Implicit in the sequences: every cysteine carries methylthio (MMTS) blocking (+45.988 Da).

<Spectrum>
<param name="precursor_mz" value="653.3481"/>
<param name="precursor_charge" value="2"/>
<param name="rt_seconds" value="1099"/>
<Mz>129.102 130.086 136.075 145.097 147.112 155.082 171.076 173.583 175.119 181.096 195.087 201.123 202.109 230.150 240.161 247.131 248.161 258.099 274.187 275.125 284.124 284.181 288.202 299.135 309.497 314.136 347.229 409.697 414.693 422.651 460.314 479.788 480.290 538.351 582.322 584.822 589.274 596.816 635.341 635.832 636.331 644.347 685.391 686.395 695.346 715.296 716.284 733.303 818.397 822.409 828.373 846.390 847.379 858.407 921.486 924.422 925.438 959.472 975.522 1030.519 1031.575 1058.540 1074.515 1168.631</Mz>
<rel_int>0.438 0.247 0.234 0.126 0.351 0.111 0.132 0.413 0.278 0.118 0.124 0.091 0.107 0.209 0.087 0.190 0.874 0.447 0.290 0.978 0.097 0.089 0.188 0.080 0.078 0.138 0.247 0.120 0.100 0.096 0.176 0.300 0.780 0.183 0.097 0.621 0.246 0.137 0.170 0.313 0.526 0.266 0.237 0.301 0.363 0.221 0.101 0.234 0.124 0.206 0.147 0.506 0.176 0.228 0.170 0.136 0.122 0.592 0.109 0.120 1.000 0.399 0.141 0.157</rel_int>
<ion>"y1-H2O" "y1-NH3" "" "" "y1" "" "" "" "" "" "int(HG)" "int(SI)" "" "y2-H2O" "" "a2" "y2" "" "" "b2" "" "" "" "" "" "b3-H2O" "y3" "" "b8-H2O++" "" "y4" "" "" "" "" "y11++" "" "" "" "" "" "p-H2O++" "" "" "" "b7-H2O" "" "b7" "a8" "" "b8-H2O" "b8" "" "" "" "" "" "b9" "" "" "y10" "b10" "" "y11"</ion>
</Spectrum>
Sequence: HHGQEGSILVTK
ID confidence: 99%
Modified residues: none
Molecular formula: C56H92N18O18
Calculated monoisotopic mass: 1304.6837 Da
Precursor mass error: -1.6 ppm
Explained intensity: 51%
Backbone bonds with an ion: 7 of 11
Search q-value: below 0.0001
Protein: Mannose-1-phosphate guanylyltransferase catalytic subunit beta (Gmppb, Q8BTZ7)
Location: 126-137
Observed mass: 1304.682 Da
Order not shown by the fragments: G3-S7

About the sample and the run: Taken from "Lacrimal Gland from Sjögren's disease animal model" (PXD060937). Sample from Mus musculus. The study compares the lacrimal gland proteome of a mouse model of Sjögren's disease and aqueous-deficient dry eye with wild-type control mice. Lacrimal glands from 38-week-old male NOD-derived NOR/LtJ mice and age- and sex-matched BALB/c controls were analysed by label-free quantitative proteomics. The sample: material: lacrimal gland; strain: NOR/LtJ (NOD-derived); health: Sjögren's disease model (dry eye); time: 38 weeks of age; extract: urea lysate, S-Trap tryptic digest. Protein cleavage by trypsin. Fragment spectra were generated by HCD and measured on Orbitrap Fusion ETD.